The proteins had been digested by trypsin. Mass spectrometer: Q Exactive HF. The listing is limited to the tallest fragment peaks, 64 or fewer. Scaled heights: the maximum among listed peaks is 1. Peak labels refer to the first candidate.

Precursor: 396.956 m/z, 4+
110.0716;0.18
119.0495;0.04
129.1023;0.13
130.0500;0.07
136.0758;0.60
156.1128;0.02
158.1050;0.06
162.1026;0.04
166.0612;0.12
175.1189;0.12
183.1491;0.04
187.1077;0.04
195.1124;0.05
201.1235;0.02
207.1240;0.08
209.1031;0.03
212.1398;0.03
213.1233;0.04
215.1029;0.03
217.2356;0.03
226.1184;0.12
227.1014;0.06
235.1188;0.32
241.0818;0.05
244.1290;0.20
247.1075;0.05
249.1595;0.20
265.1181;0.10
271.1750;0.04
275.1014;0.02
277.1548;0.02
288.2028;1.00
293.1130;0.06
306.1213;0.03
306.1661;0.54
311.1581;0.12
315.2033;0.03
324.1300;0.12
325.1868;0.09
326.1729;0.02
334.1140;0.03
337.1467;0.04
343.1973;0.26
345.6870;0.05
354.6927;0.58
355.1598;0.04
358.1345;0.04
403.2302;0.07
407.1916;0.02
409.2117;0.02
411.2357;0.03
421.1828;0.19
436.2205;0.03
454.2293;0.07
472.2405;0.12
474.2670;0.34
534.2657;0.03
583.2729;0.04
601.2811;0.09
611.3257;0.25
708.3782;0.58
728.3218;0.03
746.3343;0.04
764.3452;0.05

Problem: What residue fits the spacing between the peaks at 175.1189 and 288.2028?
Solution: Measured gap 113.0839 versus residue mass 113.0841: a match to leucine or isoleucine (L/I).

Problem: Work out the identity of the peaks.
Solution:
mz,ion
110.07,immonium H
136.08,immonium Y
175.12,y1
187.11,int. DV-CO
207.12,int. PH-CO
209.10,int. HA
215.10,int. DV
226.12,b2-H2O
227.10,b2-NH3
235.12,int. PH
244.13,b2
249.16,int. YI-CO
265.12,int. EY-CO
271.18,y2-NH3
275.10,int. EY-H2O
277.15,int. YI
288.20,y2
293.11,int. EY
306.17,y5 2+
315.20,a3
324.13,int. HAD
325.19,b3-H2O
326.17,b3-NH3
343.20,b3
345.69,y6-H2O 2+
354.69,y6 2+
403.23,y3
411.24,y7 2+
421.18,int. PHAD
454.23,b4-H2O
472.24,b4
474.27,y4
534.27,int. PHADL
583.27,b5-H2O
601.28,b5
611.33,y5
708.38,y6
746.33,b6-H2O
764.35,b6

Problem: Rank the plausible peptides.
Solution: KDVEEYIPHADLR
Confidence: 99%

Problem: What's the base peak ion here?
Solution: At m/z 288.2028: y2, corresponding to the last 2 residues (LR), charge 1+.

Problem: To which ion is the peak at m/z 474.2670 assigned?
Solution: At m/z 474.2670 the ion is y4, which denotes the last 4 residues (ADLR), charge 1+.